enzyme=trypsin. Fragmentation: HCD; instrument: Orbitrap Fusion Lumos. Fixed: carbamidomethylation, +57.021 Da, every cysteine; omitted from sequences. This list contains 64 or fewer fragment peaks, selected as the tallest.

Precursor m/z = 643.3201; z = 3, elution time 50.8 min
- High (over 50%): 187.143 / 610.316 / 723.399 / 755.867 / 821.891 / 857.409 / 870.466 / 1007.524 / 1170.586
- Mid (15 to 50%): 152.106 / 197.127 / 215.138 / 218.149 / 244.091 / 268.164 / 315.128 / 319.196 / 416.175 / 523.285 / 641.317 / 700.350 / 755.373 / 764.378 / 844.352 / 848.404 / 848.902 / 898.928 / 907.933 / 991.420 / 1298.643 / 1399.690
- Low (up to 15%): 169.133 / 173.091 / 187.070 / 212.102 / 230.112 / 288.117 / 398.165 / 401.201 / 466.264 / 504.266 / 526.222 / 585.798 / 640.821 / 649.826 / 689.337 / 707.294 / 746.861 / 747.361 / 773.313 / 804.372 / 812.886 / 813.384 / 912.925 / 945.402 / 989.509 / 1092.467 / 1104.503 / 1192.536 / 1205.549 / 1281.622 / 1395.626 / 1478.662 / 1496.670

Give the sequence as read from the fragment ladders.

For the precursor at m/z 643.3201 in charge state 3+, the neutral mass is 1926.938 Da.

y series read C-terminus first; origin at water plus a proton (19.018):
y2 218.149: +199.131 = a gap that fits A + K (order open)
y3 319.196: +101.047 = T
y4 466.264: +147.068 = F
y5 523.285: +57.021 = G
y6 610.316: +87.031 = S
y7 723.399: +113.083 = L/I
y8 870.466: +147.067 = F
y9 1007.524: +137.058 = H
y10 1170.586: +163.062 = Y
y11 1298.643: +128.057 = Q
y12 1399.690: +101.047 = T
Beyond the last y ion, up to the whole peptide (MH+): 528.26 = an unresolved gap

The b-ion series, read from the N-terminus, with a start of 1.007 (one proton):
b2 215.138: +214.131 = a gap that fits L/I + T (order open)
b? 401.201: +186.063 = a gap that fits W, or A + D, or E + G (order open)
b? 1205.549: +804.348 = an unresolved gap

Across the two ladders, b 401.201 to the complement of y 1399.690: 128.06 = Q

These steps get as far as {214.131}{186.063}QTQYHFLSGFT{199.131}, leaving the gaps open. Each L may be isoleucine.

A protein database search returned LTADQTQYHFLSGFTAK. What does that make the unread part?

214.131: LT, 214.132 by calculation
186.063: AD, 186.064 by calculation
199.131: AK, 199.132 by calculation
The whole peptide comes to 1926.948 Da, against 1926.938 measured.

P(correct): 0.99
Peaks accounted for: y2 +AK at 218.149 | y3 +T at 319.196 | y4 +F at 466.264 | y5 +G at 523.285 | y6 +S at 610.316 | y7 +L at 723.399 | y8 +F at 870.466 | y9 +H at 1007.524 | y9 2+ at 504.266 | y10 +Y at 1170.586 | y10 2+ at 585.798 | y11 +Q at 1298.643 | y11 2+ at 649.826 | y12 +T at 1399.690 | y12 2+ at 700.350 | y13 2+ +Q at 764.378 | y14 2+ +D at 821.891 | y15 2+ +A at 857.409 | y16 2+ +T at 907.933 | b2 +LT at 215.138 | b4 +AD at 401.201 | b10 at 1205.549 | y9-H2O at 989.509 | y11-NH3 at 1281.622 | y11-H2O 2+ at 640.821 | y11-NH3 2+ at 641.317 | y13-H2O 2+ at 755.373 | y13-NH3 2+ at 755.867 | y14-H2O 2+ at 812.886 | y14-NH3 2+ at 813.384 | y15-H2O 2+ at 848.404 | y15-NH3 2+ at 848.902 | y16-H2O 2+ at 898.928 | b2-H2O at 197.127 | b3-H2O at 268.164 | a2 at 187.143 | int TA at 173.091 | int AD at 187.070 | int QT-H2O at 212.102 | int QT at 230.112 | int DQ at 244.091 | int TAD at 288.117 | int ADQ at 315.128 | int TADQ at 416.175